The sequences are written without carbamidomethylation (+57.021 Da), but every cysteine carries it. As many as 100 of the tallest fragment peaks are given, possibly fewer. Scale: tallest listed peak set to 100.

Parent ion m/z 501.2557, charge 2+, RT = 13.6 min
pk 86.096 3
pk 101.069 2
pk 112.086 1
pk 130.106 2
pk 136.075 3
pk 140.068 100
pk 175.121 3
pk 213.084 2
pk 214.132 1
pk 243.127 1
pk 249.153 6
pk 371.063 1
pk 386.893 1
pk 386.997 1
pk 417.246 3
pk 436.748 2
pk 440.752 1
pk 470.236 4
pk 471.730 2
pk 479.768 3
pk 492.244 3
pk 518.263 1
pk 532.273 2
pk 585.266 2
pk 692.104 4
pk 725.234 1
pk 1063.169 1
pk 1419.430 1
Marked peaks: y1 at 175.12 | y3 at 417.25 | y4 at 532.27 | b4 at 470.24 | b5 at 585.27 | parent-H2O^2 at 492.24 | imm L/I at 86.10 | imm R-NH3 at 112.09
Top hit: RTPDDLER
Confidence: probable
Error: +3.1 ppm; Backbone bonds with an ion: 3 of 7

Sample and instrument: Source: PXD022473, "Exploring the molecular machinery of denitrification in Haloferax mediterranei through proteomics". The sample comes from Haloferax mediterranei ATCC 33500. Recorded for this sample: strain: R-4 (ATCC 33500); material: membrane fraction (detergent micelles); genotype: wild type; treatment: anaerobic with 50 mM nitrate (denitrifying); time: 6 days anaerobic incubation; medium: 20% salt water with 0.5% yeast extract; extract: Triton X-100 solubilised membrane proteins; method: reversed-phase peptide LC, positive ESI QTOF, Auto MS/MS. The digestion used trypsin. Fragmentation type: CID.